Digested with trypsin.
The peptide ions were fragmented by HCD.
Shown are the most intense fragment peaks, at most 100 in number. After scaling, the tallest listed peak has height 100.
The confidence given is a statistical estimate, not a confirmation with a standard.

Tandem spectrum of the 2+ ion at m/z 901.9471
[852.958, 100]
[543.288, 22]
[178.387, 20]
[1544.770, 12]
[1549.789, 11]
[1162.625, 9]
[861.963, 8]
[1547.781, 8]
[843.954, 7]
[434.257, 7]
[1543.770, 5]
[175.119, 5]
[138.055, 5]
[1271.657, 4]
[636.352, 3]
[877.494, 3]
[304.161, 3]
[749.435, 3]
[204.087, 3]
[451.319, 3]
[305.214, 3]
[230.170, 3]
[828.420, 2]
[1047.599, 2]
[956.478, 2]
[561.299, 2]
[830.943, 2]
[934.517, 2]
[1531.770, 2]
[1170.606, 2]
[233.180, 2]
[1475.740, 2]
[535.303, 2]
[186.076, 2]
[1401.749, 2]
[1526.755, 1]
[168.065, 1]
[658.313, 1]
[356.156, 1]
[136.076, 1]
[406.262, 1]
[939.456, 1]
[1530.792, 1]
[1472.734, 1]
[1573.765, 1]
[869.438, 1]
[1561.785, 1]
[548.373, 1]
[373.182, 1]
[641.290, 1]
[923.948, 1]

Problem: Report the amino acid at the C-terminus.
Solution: It is arginine (R).

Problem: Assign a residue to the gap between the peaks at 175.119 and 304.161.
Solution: The match is glutamate (E): gap 129.042, residue mass 129.043.

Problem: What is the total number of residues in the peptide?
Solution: Peptide length = 13 residues.

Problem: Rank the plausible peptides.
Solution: (tmtpro)-ETTIQGLDGLS(ph)ER (near certain)

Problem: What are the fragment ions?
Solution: y1 at 175.12; y2 at 304.16; cleaved tag at 305.21; y3-H3PO4 at 373.18; a1 at 406.26; b1 at 434.26; b2 at 535.30; y5-H3PO4 at 543.29; b3 at 636.35; y6-H3PO4 at 658.31; b4 at 749.44; y8-H3PO4 at 828.42; parent-H3PO4^2+ at 852.96; b5 at 877.49; b6 at 934.52; y9-H3PO4 at 956.48; b7 at 1047.60; b8 at 1162.63; y11-H3PO4 at 1170.61; y12-H3PO4 at 1271.66; b11-H3PO4 at 1401.75; b12-H3PO4 at 1530.79

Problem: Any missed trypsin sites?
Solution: Zero.